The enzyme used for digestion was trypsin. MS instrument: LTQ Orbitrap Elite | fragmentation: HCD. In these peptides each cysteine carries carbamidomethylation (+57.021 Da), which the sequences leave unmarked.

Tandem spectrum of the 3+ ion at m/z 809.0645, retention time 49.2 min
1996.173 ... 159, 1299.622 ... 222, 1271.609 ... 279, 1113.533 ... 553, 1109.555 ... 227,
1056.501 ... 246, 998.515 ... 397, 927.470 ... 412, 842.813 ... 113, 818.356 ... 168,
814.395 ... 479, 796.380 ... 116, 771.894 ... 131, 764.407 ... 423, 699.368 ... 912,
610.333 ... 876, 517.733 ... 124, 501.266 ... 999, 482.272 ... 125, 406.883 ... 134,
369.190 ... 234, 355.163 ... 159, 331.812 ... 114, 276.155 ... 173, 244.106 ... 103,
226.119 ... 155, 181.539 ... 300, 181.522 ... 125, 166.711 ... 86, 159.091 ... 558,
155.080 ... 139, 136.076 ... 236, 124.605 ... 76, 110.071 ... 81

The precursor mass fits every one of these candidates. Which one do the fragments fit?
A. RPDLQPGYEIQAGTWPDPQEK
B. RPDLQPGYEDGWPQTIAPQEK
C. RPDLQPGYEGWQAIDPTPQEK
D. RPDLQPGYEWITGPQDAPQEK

Answer: C (RPDLQPGYEGWQAIDPTPQEK).

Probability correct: 99%
Explained peaks:
136.076,immonium Y
155.080,internal-PG
159.091,immonium W
226.119,internal-QP
244.106,internal-GW
276.155,y2
355.163,internal-PQE
369.190,b3
482.272,b4
501.266,y4
610.333,b5
699.368,y6
764.407,b7
796.380,y7-H2O
814.395,y7
927.470,b8
998.515,y9
1056.501,b9
1109.555,y10-NH3
1113.533,b10
1299.622,b11